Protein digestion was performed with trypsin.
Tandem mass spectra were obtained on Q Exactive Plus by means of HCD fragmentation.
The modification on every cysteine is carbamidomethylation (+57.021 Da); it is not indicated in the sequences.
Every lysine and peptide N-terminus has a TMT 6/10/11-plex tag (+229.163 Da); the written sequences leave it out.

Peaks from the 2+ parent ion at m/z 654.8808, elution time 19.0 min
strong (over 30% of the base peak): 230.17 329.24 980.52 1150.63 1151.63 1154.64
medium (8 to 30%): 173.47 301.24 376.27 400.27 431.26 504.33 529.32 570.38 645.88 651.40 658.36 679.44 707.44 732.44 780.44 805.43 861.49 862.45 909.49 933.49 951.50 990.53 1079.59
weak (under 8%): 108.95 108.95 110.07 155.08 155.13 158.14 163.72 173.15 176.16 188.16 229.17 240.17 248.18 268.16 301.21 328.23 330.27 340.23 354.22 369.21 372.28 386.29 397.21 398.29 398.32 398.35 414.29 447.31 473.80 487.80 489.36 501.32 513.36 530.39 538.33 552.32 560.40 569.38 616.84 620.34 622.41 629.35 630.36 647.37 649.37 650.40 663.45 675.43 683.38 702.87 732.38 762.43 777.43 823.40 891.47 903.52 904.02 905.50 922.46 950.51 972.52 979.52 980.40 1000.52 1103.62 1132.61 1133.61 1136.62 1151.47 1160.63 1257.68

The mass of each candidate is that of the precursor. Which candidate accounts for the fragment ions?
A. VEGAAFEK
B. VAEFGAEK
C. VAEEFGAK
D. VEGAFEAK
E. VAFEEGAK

C; VAEEFGAK. Matching b and y ions: 4 for A, 8 for B, 14 for C, 6 for D and 11 for E.

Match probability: 0.99
Peak labels:
  230.17 tag ion
  301.24 a1
  329.24 b1
  372.28 a2
  376.27 y1
  400.27 b2
  447.31 y2
  501.32 a3
  504.33 y3
  529.32 b3
  630.36 a4
  645.88 prec-H2O²⁺
  651.40 y4
  658.36 b4
  762.43 y5-H2O
  777.43 a5
  780.44 y5
  805.43 b5
  862.45 b6
  891.47 y6-H2O
  905.50 a7
  909.49 y6
  933.49 b7
  980.52 y7
Probably mixed in: ALVGHPGLEEGDALK (3+, m/z 655.38): b2 414.29, y2 489.36, b3 513.36, y3 560.40, b4 570.38, y4 675.43, b5 707.44, y5 732.44, y6 861.49, y7 990.53, y9 1160.63, y10 1257.68